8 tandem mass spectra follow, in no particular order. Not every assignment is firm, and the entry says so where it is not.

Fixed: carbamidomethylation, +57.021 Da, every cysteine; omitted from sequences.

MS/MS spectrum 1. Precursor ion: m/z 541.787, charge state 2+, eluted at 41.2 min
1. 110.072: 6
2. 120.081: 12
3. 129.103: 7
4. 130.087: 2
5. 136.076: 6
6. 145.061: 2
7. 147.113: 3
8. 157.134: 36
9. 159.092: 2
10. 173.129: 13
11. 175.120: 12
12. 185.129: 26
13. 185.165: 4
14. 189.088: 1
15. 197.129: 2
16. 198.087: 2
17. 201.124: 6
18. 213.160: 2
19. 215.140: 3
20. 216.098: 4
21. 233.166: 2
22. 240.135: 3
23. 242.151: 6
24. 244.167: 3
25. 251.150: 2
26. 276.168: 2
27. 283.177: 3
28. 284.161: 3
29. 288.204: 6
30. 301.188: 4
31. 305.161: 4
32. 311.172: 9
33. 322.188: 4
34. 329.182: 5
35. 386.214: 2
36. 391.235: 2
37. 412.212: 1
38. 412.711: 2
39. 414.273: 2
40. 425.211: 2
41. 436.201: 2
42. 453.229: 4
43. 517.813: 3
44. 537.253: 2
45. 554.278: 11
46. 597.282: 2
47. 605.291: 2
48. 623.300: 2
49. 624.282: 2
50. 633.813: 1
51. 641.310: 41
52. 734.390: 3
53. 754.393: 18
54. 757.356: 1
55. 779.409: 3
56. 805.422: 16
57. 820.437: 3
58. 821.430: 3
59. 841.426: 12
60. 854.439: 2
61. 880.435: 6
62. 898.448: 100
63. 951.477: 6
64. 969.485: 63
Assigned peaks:
175.120 y1 +R
322.188 y2 +F
453.229 y3 +M
554.278 y4 +T
641.310 y5 +S
754.393 y6 +L
841.426 y7 +S
898.448 y8 +G
969.485 y9 +A
185.129 b2 +IA
242.151 b3 +G
329.182 b4 +S
305.161 y2-NH3
436.201 y3-NH3
537.253 y4-NH3
623.300 y5-H2O
624.282 y5-NH3
412.212 y7-H2O²⁺
880.435 y8-H2O
951.477 y9-H2O
311.172 b4-H2O
157.134 a2
301.188 a4
145.061 int(GS)
173.129 int(SL-CO)
189.088 int(ST)
198.087 int(AGS-H2O)
201.124 int(SL)
216.098 int(AGS)
120.081 immonium F
Assignment: IAGSLSTMFR
Certainty: almost certain, 99%
Other possibilities: none
Explained intensity: 79%; Observed mass: 1081.559 Da; Order not shown by the fragments: none

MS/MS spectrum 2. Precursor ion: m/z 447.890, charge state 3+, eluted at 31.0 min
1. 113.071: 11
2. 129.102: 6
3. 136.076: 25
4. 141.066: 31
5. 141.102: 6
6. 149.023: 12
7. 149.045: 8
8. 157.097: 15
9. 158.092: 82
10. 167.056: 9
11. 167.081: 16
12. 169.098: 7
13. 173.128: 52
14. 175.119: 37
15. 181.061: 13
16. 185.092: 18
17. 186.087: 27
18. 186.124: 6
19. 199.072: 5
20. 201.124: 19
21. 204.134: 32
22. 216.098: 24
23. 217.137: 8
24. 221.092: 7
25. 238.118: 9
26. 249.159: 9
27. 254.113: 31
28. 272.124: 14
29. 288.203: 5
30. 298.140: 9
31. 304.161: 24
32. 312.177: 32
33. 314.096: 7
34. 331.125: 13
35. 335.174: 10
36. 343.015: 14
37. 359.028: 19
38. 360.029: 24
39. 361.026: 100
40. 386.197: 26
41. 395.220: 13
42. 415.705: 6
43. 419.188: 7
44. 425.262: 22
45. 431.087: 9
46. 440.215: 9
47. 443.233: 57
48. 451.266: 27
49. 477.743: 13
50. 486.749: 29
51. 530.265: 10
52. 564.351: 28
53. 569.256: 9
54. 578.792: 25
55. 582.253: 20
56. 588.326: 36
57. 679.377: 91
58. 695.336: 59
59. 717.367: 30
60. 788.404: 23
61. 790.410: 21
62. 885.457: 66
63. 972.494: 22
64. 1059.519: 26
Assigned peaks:
175.119 y1 +R
312.177 y2 +H
425.262 y3 +I
588.326 y4 +Y
717.367 y5 +E
788.404 y6 +A
885.457 y7 +P
443.233 y7²⁺
972.494 y8 +S
486.749 y8²⁺
1059.519 y9 +S
530.265 y9²⁺
578.792 y10²⁺ +P
186.087 b2 +NA
386.197 y6-NH3²⁺
477.743 y8-H2O²⁺
158.092 a2
254.113 int(PSS-H2O)
272.124 int(PSS)
298.140 int(PAE)
440.215 int(PSSPA)
569.256 int(PSSPAE)
136.076 immonium Y
Assignment: NAPSSPAEYIHR
Certainty: almost certain, 99%
Other possibilities: none
Explained intensity: 45%; Observed mass: 1340.648 Da; Order not shown by the fragments: N1-A2

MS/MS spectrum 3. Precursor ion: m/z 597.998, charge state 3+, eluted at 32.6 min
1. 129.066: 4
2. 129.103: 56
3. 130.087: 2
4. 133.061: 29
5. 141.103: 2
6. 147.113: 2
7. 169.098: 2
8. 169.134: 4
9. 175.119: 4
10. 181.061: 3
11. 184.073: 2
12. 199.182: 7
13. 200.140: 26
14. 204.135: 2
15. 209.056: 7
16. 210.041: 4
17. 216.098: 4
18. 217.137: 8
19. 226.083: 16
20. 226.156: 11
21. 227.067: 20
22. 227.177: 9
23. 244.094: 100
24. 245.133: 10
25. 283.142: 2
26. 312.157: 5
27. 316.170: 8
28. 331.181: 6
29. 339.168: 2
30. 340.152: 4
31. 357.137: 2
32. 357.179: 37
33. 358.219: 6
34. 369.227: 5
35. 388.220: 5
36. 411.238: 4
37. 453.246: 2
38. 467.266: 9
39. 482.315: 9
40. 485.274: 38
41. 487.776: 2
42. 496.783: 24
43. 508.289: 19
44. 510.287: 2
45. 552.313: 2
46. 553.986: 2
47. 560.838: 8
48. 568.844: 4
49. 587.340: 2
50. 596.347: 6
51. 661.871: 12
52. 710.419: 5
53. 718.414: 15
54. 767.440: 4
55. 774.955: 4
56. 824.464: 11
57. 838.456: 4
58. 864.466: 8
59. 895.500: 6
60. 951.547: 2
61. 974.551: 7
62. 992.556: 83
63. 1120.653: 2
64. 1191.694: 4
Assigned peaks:
147.113 y1 +K
204.135 y2 +G
388.220 y4 +PS
485.274 y5 +P
710.419 y7 +PK
767.440 y8 +G
824.464 y9 +G
895.500 y10 +A
992.556 y11 +P
496.783 y11²⁺
1120.653 y12 +K
1191.694 y13 +A
596.347 y13²⁺
661.871 y14²⁺ +M
718.414 y15²⁺ +I
774.955 y16²⁺ +I
244.094 b2 +DQ
357.179 b3 +I
129.103 y1-H2O
130.087 y1-NH3
467.266 y5-H2O
974.551 y11-H2O
487.776 y11-H2O²⁺
552.313 y12-NH3²⁺
587.340 y13-H2O²⁺
226.083 b2-H2O
227.067 b2-NH3
339.168 b3-H2O
340.152 b3-NH3
216.098 a2
129.066 int(AG)
141.103 int(PA-CO)
169.098 int(PA)
199.182 int(II-CO)
200.140 int(AK)
217.137 int(IM-CO)
226.156 int(KP)
227.177 int(II)
245.133 int(IM)
283.142 int(PAGG)
316.170 int(IMA)
331.181 int(MAK)
358.219 int(IIM)
508.289 int(PAGGPK)
Assignment: DQIIMAKPAGGPKPPSGK
Certainty: almost certain, 99%
Other possibilities: none
Explained intensity: 85%; Observed mass: 1790.972 Da; Order not shown by the fragments: D1-Q2, P12-K13, P15-S16

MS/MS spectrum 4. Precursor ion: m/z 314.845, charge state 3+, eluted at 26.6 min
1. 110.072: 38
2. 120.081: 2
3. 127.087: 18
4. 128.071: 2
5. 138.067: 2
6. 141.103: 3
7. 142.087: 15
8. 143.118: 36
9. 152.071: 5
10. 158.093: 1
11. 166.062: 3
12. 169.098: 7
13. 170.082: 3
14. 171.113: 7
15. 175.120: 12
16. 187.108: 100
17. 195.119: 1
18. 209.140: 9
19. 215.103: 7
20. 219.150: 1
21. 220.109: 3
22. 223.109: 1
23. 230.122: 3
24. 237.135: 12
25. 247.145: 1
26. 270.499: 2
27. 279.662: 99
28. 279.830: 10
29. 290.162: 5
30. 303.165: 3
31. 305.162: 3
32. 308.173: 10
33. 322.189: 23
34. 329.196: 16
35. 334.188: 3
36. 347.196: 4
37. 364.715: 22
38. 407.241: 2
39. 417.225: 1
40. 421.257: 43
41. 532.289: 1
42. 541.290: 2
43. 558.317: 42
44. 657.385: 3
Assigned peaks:
175.120 y1 +R
322.189 y2 +F
421.257 y3 +V
558.317 y4 +H
279.662 y4²⁺
657.385 y5 +V
329.196 y5²⁺
364.715 y6²⁺ +A
215.103 b2 +N(+0.98)V
158.093 y1-NH3
305.162 y2-NH3
541.290 y4-NH3
187.108 a2
143.118 int(VA-CO)
171.113 int(VA)
209.140 int(VH-CO)
219.150 int(VF-CO)
237.135 int(VH)
247.145 int(VF)
308.173 int(AVH)
407.241 int(VAVH)
110.072 immonium H
120.081 immonium F
Assignment: N(+0.98)VAVHVFR
Certainty: almost certain, 99%
Other possibilities: none
Explained intensity: 84%; Observed mass: 941.513 Da; Order not shown by the fragments: N1-V2

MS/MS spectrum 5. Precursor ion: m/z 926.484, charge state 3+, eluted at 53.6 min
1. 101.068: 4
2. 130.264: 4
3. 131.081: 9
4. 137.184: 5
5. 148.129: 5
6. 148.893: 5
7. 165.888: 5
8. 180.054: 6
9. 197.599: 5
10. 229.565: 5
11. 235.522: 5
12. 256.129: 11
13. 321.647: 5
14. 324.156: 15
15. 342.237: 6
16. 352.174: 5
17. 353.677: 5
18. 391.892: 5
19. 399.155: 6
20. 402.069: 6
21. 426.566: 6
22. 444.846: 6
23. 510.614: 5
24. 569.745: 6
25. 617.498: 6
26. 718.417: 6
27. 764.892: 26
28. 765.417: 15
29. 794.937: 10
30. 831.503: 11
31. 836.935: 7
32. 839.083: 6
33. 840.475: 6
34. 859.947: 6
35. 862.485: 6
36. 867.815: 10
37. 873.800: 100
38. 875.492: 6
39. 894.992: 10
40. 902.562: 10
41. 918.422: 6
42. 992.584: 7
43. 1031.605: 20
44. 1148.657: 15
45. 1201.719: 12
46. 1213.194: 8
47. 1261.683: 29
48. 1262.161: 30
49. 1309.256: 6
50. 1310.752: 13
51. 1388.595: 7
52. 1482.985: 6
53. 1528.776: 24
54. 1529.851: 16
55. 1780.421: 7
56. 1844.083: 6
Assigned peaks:
718.417 y7
831.503 y8 +L
1528.776 y15
764.892 y15²⁺
1261.683 y25²⁺
873.800 y26³⁺ +P
256.129 b3 +SAP
131.081 a2
Assignment: SAPPEPATLKGTVPDDAVEALADSLGKK
Certainty: about even, 60%
Other possibilities: none
Observed mass: 2776.430 Da

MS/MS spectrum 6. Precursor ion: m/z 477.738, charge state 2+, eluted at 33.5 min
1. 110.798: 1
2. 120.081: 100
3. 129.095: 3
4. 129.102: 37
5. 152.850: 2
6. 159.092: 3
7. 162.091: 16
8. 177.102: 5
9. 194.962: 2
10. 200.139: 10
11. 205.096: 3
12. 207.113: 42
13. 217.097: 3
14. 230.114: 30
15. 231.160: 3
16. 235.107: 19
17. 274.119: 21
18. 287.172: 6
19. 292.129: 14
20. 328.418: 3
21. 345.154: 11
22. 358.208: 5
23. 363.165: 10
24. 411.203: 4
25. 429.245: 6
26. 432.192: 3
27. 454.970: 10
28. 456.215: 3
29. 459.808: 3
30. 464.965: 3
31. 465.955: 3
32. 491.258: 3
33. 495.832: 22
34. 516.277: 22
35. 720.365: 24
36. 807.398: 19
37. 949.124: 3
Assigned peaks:
230.114 y2 +PN
358.208 y3 +K
429.245 y4 +A
516.277 y5 +S
720.365 y7 +GF
807.398 y8 +S
235.107 b2 +FS
292.129 b3 +G
217.097 b2-H2O
274.119 b3-H2O
207.113 a2
177.102 int(GF-CO)
200.139 int(AK)
205.096 int(GF)
287.172 int(SAK)
363.165 int(GFSA)
120.081 immonium F
Assignment: FSGFSAKPN
Certainty: almost certain, 99%
Other possibilities: none
Explained intensity: 71%; Observed mass: 953.461 Da; Order not shown by the fragments: P8-N9

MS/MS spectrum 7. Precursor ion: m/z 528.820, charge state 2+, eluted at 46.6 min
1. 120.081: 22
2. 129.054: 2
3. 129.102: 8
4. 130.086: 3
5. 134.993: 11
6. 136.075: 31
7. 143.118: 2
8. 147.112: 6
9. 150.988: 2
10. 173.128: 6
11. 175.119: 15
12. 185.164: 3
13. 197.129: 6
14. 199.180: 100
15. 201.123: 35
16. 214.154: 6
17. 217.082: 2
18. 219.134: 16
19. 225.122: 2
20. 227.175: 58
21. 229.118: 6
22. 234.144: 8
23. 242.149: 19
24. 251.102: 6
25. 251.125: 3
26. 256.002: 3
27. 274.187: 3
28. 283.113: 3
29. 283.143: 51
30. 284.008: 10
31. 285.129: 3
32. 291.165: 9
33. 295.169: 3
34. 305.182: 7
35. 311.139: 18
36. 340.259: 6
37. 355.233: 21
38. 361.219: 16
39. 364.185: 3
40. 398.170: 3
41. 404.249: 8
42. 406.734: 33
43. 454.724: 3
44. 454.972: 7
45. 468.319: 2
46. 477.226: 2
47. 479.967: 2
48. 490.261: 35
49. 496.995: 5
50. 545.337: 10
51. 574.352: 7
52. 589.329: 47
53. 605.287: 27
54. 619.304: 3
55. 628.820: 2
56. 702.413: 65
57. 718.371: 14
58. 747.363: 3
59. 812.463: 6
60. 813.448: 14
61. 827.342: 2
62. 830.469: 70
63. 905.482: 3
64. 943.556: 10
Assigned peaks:
175.119 y1 +R
274.187 y2 +V
361.219 y3 +S
490.261 y4 +E
589.329 y5 +V
295.169 y5²⁺
702.413 y6 +L
830.469 y7 +Q
943.556 y8 +L
227.175 b2 +IL
355.233 b3 +Q
468.319 b4 +L
812.463 y7-H2O
813.448 y7-NH3
406.734 y7-H2O²⁺
199.180 a2
201.123 int(VE-CO)
214.154 int(LQ-CO)
217.082 int(ES)
229.118 int(VE)
242.149 int(LQ)
Assignment: ILQLVESVR
Certainty: highly likely, 90%
Other possibilities: none
Explained intensity: 62%; Observed mass: 1055.625 Da; Order not shown by the fragments: none

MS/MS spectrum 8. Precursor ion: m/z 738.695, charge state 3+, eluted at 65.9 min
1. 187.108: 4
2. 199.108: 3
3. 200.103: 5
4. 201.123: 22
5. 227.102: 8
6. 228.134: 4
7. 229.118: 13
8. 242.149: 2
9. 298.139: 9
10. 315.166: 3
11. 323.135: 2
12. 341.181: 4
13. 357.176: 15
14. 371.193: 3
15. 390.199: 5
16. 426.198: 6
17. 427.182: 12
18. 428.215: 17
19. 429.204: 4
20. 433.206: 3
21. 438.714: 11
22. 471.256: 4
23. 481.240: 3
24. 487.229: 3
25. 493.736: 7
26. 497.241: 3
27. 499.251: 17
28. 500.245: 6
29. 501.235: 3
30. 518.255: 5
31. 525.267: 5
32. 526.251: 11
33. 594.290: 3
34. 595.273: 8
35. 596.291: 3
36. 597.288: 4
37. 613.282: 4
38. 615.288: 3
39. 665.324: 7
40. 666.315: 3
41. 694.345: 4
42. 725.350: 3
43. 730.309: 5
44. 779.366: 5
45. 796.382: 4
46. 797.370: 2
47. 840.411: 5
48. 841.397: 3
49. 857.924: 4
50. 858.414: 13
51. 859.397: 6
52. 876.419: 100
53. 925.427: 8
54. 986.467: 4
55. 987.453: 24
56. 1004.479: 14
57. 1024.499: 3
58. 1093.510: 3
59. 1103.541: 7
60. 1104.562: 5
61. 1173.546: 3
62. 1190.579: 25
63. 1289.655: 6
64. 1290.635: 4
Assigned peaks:
390.199 y3 +QDK
518.255 y4 +Q
665.324 y5 +F
779.366 y6 +N
876.419 y7 +P
438.714 y7²⁺
1004.479 y8 +Q
1103.541 y9 +V
1190.579 y10 +S
1289.655 y11 +V
858.414 y15²⁺
229.118 b2 +DL
357.176 b3 +Q
428.215 b4 +A
499.251 b5 +A
725.350 b7 +PE
796.382 b8 +A
925.427 b9 +Q(+0.98)
1024.499 b10 +V
500.245 y4-H2O
859.397 y7-NH3
986.467 y8-H2O
987.453 y8-NH3
493.736 y8-H2O²⁺
1173.546 y10-NH3
481.240 b5-H2O
1093.510 b11-H2O
201.123 a2
471.256 a5
187.108 int(VS)
199.108 int(PE-CO)
200.103 int(QA)
227.102 int(PE)
228.134 int(VQ)
242.149 int(LQ)
298.139 int(APE)
315.166 int(SVQ)
427.182 int(PEAQ(+0.98))
487.229 int(QPNF)
526.251 int(PEAQ(+0.98)V)
613.282 int(PEAQ(+0.98)VS)
615.288 int(PNFQQ)
Assignment: DLQAAPEAQ(+0.98)VSVQPNFQQDK
Certainty: almost certain, 99%
Other possibilities: none
Explained intensity: 83%; Observed mass: 2213.063 Da; Order not shown by the fragments: D1-L2, P6-E7, Q18-K20

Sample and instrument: Sample source (organism): Homo sapiens. For these spectra the fragmentation method was HCD.